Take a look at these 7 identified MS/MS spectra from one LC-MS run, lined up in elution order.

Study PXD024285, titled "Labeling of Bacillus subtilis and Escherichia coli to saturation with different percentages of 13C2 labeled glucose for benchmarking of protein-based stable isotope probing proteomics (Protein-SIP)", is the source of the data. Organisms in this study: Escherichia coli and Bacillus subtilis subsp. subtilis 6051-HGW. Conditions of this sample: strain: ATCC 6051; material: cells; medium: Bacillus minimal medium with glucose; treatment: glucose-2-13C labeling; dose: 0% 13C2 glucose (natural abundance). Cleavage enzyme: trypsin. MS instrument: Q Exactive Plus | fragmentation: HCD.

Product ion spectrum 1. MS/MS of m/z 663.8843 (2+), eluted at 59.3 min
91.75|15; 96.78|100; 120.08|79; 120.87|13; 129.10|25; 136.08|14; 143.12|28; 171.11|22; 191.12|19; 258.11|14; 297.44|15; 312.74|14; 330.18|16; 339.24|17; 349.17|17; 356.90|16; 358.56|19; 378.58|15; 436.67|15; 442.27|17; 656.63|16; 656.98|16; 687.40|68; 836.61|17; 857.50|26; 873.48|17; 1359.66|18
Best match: VAEGLGLPIKKDS [90%]
Mass error: -1.1 ppm | Bonds covered: 4 of 12 | Taxon: Bacillus subtilis
Labelled peaks:
a2+ 143.12
b2+ 171.11
int(AEG) 258.11
int(PIK) 339.24
y3+ 349.17
y6+ 687.40
y8+ 857.50

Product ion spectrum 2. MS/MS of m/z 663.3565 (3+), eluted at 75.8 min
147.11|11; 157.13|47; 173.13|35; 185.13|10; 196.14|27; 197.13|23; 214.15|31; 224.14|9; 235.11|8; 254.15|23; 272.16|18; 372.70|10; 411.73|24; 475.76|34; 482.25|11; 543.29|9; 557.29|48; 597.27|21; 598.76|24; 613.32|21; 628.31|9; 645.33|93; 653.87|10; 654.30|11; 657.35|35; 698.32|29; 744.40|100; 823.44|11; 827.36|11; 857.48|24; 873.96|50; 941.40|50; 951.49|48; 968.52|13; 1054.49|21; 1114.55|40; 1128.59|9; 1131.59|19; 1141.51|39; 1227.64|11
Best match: QIVDRLDQYIVGQQNAK [90%]
Mass error: -0.5 ppm | Bonds covered: 6 of 16 | Taxon: Bacillus subtilis
Labelled peaks:
y1+ 147.11
a2+ 214.15
b2-H2O+ 224.14
y7++ 372.70
b7-H2O++ 411.73
b8-H2O++ 475.76
b9-H2O++ 557.29
y6-NH3+ 628.31
y6+ 645.33
precursor-H2O+++ 657.35
y7+ 744.40
b7-NH3+ 823.44
y8+ 857.48
y15++ 873.96
b8-NH3+ 951.49
b8+ 968.52
b9-NH3+ 1114.55
b9+ 1131.59
b10-NH3+ 1227.64
Apparently also in the isolation window: ALSLNETDGFMK (2+, m/z 663.32): b2+ 185.13, b3+ 272.16, y4+ 482.25, y5+ 597.27, y6+ 698.32, y7+ 827.36, y9+ 1054.49

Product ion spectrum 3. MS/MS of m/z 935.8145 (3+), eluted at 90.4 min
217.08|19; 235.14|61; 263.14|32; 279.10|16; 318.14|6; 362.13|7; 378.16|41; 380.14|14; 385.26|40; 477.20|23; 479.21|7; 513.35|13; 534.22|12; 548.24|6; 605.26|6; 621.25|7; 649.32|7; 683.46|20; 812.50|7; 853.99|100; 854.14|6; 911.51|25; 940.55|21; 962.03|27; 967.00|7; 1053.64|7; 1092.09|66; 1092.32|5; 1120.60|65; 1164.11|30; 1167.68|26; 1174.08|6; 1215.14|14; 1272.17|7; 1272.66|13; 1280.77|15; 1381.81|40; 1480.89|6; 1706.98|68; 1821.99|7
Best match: VYDTSGPYTDPEVTINIQEGLKPLR [99%]
Mass error: -0.6 ppm | Bonds covered: 18 of 24 | Taxon: Bacillus subtilis
Labelled peaks:
int(DT) 217.08
a2+ 235.14
b2+ 263.14
int(YD) 279.10
int(GPY) 318.14
int(YDT-H2O) 362.13
b3+ 378.16
int(YDT) 380.14
y3+ 385.26
int(PYTD) 477.20
b4+ 479.21
y4+ 513.35
b5-H2O+ 548.24
b6-H2O+ 605.26
y6+ 683.46
y7+ 812.50
y15++ 853.99
y16++ 911.51
y8+ 940.55
y17++ 962.03
y9+ 1053.64
y19++ 1092.09
y20++ 1120.60
y21++ 1164.11
y10+ 1167.68
y11+ 1280.77
y12+ 1381.81
y13+ 1480.89
y15+ 1706.98
y16+ 1821.99

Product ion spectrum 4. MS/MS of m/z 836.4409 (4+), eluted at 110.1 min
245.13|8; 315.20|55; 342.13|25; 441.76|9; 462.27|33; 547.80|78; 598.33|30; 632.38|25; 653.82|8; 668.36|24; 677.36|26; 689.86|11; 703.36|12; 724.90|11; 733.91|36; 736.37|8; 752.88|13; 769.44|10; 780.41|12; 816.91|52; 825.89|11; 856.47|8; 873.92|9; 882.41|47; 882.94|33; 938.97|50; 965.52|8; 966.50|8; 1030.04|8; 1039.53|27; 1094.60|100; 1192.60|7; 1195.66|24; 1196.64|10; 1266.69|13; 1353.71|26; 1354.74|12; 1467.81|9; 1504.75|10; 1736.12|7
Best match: IIEENHTKPEDVVQMLLSATPDLHAVFPAK [99%]
Mass error: +0.5 ppm | Bonds covered: 17 of 29 | Taxon: Bacillus subtilis
Labelled peaks:
int(ML) 245.13
y3+ 315.20
int(PED) 342.13
y8++ 441.76
y4+ 462.27
y10++ 547.80
y11++ 598.33
y6+ 632.38
b11++ 653.82
y13-H2O++ 668.36
y13++ 677.36
b12++ 703.36
y14-H2O++ 724.90
y14++ 733.91
b6+ 736.37
b13++ 752.88
y7+ 769.44
b14++ 816.91
b15-NH3++ 873.92
b16++ 938.97
b8+ 965.52
b18-H2O++ 1030.04
y28+++ 1039.53
y10+ 1094.60
y11+ 1195.66
y12+ 1266.69
y13+ 1353.71
b13+ 1504.75

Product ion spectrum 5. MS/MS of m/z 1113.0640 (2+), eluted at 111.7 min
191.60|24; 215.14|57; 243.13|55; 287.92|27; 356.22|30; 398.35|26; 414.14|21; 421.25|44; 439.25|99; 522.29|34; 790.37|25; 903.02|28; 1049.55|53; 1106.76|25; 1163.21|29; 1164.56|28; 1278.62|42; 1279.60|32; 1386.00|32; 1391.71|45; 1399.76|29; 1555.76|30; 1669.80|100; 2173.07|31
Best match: ELLTVDYLNDSPETIDFIK [90%]
Mass error: -0.7 ppm | Bonds covered: 8 of 18 | Taxon: Bacillus subtilis
Labelled peaks:
a2+ 215.14
b2+ 243.13
b3+ 356.22
b4-H2O+ 439.25
y4+ 522.29
y9+ 1049.55
y10+ 1164.56
y11+ 1278.62
y12+ 1391.71
y14+ 1669.80

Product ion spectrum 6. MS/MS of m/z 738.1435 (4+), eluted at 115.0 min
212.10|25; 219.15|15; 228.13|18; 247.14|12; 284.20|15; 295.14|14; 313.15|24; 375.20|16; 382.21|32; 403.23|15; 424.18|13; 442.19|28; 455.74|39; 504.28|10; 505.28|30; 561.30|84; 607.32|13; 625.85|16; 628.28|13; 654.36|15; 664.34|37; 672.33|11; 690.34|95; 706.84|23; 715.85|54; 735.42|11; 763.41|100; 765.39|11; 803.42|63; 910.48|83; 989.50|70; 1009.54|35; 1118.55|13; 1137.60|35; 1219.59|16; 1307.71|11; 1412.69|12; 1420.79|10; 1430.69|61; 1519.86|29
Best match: HVELQGVFVQIGLVPNTEWLEGTVER [99%]
Mass error: +1.8 ppm | Bonds covered: 18 of 25 | Taxon: Bacillus subtilis
Labelled peaks:
int(PN) 212.10
int(VF-CO) 219.15
int(VQ) 228.13
int(VF) 247.14
int(IGL) 284.20
int(PNT-H2O) 295.14
int(PNT) 313.15
int(FVQ) 375.20
b7++ 382.21
y3+ 403.23
int(PNTE) 442.19
b8++ 455.74
y4+ 504.28
b9++ 505.28
y5+ 561.30
b5+ 607.32
b11++ 625.85
int(PNTEW) 628.28
b12++ 654.36
b6+ 664.34
y6-H2O+ 672.33
y6+ 690.34
y12-H2O++ 706.84
y12++ 715.85
a7+ 735.42
b7+ 763.41
y7+ 803.42
b8+ 910.48
y8+ 989.50
b9+ 1009.54
y9+ 1118.55
b10+ 1137.60
y10+ 1219.59
b12+ 1307.71
y12-H2O+ 1412.69
b13+ 1420.79
y12+ 1430.69
b14+ 1519.86

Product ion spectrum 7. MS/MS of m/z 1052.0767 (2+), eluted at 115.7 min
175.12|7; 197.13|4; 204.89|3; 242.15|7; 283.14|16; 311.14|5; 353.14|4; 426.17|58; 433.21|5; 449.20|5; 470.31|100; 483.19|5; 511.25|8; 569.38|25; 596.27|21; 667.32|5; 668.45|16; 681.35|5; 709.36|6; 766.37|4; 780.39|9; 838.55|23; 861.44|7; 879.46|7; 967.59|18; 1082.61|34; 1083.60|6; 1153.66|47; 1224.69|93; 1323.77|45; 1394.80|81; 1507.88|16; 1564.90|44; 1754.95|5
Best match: FYDIGIAVAADEGLVVPVVR [99%]
Mass error: -1.1 ppm | Bonds covered: 15 of 19 | Taxon: Bacillus subtilis
Labelled peaks:
y1+ 175.12
int(VP) 197.13
int(GIA) 242.15
a2+ 283.14
b2+ 311.14
b3+ 426.17
int(YDIG) 449.20
y4+ 470.31
y5+ 569.38
b5+ 596.27
y6+ 668.45
b6+ 709.36
b7+ 780.39
y8+ 838.55
b8-H2O+ 861.44
b8+ 879.46
y9+ 967.59
y10+ 1082.61
y11+ 1153.66
y12+ 1224.69
y13+ 1323.77
y14+ 1394.80
y15+ 1507.88
y16+ 1564.90